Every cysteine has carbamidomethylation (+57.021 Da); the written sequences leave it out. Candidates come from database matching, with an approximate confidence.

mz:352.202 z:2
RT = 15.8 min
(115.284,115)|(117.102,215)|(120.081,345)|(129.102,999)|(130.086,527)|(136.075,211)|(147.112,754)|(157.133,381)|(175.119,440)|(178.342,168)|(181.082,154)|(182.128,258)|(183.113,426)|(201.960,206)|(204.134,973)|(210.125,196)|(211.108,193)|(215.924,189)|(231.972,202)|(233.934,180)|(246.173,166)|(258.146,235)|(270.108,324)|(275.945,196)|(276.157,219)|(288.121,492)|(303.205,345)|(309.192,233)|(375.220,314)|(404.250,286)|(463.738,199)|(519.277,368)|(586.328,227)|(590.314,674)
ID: IADTVGK
Match confidence: 99%
Not ruled out: -
Modifications: none
Chemical formula: C30H54N8O11
Monoisotopic mass: 702.3912 Da
Intensity explained: 56%
Bonds covered: 6 of 6
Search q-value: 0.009
Observed mass: 702.389 Da
Order taken from the database: none
Annotation:
(115.284,115) <n/a>|(117.102,215) <n/a>|(120.081,345) <n/a>|(129.102,999) <y1-H2O>|(130.086,527) <y1-NH3>|(136.075,211) <n/a>|(147.112,754) <y1>|(157.133,381) <a2>|(175.119,440) <n/a>|(178.342,168) <n/a>|(181.082,154) <n/a>|(182.128,258) <n/a>|(183.113,426) <n/a>|(201.960,206) <n/a>|(204.134,973) <y2>|(210.125,196) <n/a>|(211.108,193) <n/a>|(215.924,189) <n/a>|(231.972,202) <n/a>|(233.934,180) <n/a>|(246.173,166) <n/a>|(258.146,235) <int(TVG)>|(270.108,324) <int(ADT-H2O)>|(275.945,196) <n/a>|(276.157,219) <n/a>|(288.121,492) <int(ADT)>|(303.205,345) <y3>|(309.192,233) <n/a>|(375.220,314) <n/a>|(404.250,286) <y4>|(463.738,199) <n/a>|(519.277,368) <y5>|(586.328,227) <n/a>|(590.314,674) <y6>

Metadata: The origin of the sample is Arabidopsis thaliana. The sample: treatment: anti-FLAG immunoprecipitation. Protease used: trypsin. Instrument and fragmentation method: Orbitrap Fusion Lumos, HCD.